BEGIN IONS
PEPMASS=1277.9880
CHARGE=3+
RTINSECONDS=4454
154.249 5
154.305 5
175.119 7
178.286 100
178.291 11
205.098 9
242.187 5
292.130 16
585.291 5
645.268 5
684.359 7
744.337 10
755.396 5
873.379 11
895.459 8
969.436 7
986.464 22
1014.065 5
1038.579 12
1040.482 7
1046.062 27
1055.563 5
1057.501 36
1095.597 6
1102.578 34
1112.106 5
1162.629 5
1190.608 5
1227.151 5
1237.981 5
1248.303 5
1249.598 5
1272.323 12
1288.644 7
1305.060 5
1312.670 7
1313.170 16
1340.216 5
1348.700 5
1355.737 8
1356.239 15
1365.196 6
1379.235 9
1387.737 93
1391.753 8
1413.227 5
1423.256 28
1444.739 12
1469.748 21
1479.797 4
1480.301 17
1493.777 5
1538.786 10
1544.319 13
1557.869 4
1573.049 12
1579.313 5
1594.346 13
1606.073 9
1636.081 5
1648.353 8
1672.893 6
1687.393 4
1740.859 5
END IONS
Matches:
  AC(cam)LNDAVELAPGDTTLVPTGLAIHIADPSLAAM(ox)MLPR picked at isotope +1 [high]
Mods: carbamidomethylation on C2 and oxidation on M33; Elemental formula: C166H276N44O53S3; Backbone bonds with an ion: 11 of 36; Neutral mass: 3830.942 Da (M+1 peak); Stretches of unproven order: A1-A6, P11-L16, P18-I23, H24-I25, A26-D27, P28-P36
Labelled peaks: y(1) = 175.119, int(PGDTTL) = 585.291, b(6) = 645.268, b(7) = 744.337, b(8) = 873.379, b(9)-NH3 = 969.436, b(9) = 986.464, y(20)-CH4SO^2 = 1014.065, y(10)-CH4SO = 1038.579, b(10)-NH3 = 1040.482, y(20)^2 = 1046.062, b(10) = 1057.501, y(21)^2 = 1095.597, y(10) = 1102.578, y(12) = 1288.644, y(27)-CH4SO^2 = 1355.737, y(27)-CH4SO^2 13C = 1356.239, b(27)^2 = 1365.196, y(27)-NH3^2 = 1379.235, y(27)^2 = 1387.737, y(28)^2 = 1423.256, y(29)^2 = 1479.797, y(29)^2 13C = 1480.301, y(14) = 1538.786, y(30)^2 = 1544.319, b(17) = 1740.859

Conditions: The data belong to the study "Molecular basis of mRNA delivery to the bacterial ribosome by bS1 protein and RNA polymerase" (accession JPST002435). The sample was taken from Escherichia coli. Recorded for this sample: fraction: peptide SEC fraction 5. The enzyme used for digestion was trypsin. Acquisition details: instrument Orbitrap Fusion Lumos, fragmentation HCD.